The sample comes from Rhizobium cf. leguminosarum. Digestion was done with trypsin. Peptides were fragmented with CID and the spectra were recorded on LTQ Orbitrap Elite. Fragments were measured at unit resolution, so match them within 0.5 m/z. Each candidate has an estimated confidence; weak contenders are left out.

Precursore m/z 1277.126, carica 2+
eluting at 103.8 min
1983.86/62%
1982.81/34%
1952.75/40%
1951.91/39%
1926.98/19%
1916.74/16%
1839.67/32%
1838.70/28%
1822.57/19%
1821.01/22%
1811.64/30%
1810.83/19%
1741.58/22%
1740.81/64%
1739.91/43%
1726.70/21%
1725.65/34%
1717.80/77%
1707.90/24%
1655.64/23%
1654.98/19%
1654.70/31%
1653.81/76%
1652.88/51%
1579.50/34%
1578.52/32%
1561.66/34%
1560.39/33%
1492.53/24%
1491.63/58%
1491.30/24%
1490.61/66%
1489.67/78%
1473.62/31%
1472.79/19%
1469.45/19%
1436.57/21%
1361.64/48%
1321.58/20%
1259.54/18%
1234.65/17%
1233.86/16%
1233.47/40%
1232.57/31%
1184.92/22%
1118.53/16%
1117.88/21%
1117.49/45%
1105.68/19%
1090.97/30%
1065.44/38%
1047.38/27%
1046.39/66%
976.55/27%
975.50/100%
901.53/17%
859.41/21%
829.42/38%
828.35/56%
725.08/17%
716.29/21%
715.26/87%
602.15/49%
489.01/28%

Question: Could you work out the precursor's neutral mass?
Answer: 2552.237 Da, the result of (m/z minus 1.00728) times 2.

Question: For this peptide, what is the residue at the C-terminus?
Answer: Arginine, written R.

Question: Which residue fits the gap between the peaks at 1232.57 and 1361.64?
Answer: The difference is 129.07, which corresponds to glutamate (E), residue mass 129.04.

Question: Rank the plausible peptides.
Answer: AIASVEGDASYQEDAAFLLLDQAR (firm)

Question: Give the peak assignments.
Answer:
489.01: y4
602.15: y5
715.26: y6
716.29: y6 M+1
828.35: y7
829.42: y7 M+1
975.50: y8
976.55: y8 M+1
1046.39: b11-H2O or y9
1117.49: y10
1184.92: y22^2
1232.57: y11
1321.58: b13
1361.64: y12
1436.57: b14
1489.67: y13
1490.61: y13 M+1
1578.52: b16
1579.50: b16 M+1
1652.88: y14
1725.65: b17
1726.70: b17 M+1
1739.91: y15
1810.83: y16
1838.70: b18
1839.67: b18 M+1
1951.91: b19
1952.75: b19 M+1
1982.81: y18